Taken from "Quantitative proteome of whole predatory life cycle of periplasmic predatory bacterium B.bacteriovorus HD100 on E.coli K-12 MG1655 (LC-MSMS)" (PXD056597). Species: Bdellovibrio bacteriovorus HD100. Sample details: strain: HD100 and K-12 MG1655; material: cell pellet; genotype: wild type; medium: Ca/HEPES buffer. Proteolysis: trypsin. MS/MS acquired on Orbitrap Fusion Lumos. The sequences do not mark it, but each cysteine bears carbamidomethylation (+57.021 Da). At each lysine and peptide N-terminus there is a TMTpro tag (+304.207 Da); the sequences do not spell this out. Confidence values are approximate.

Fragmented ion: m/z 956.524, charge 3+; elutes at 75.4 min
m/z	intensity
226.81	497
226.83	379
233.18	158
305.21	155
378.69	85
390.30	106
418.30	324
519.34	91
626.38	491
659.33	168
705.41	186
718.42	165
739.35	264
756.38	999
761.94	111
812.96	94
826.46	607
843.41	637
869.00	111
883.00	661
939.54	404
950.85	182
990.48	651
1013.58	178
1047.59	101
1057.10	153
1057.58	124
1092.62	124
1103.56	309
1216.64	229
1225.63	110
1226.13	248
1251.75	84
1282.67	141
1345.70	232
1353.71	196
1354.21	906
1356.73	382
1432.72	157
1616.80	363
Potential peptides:
  LTGEKNPSSELLFSPPMQQR (0.99)
Mods: only the fixed ones; Formula: C114[13C]14H209N29[15N]4O38S; Calculated mass: 2866.5508 Da; Matched intensity: 70%; Bond coverage: 12 of 19; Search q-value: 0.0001; Observed mass: 2866.550 Da
Interpreted peaks:
y5+	659.33
y6+ +P	756.38
y6++	378.69
y7+ +S	843.41
y8+ +F	990.48
y9+ +L	1103.56
y10+ +L	1216.64
y11+ +E	1345.70
y12+ +S	1432.72
y14+ +PS	1616.80
y19++	1225.63
b1+ +L	418.30
b2+ +T	519.34
b4+ +GE	705.41
b6+ +KN	1251.75
b6++	626.38
b8++ +PS	718.42
b9++ +S	761.94
b10++ +E	826.46
b11++ +L	883.00
b12++ +L	939.54
y6-NH3+	739.35
b14-H2O++	1047.59
a1+	390.30
precursor-NH3+++	950.85
intact tag	305.21
y19++ M+1	1226.13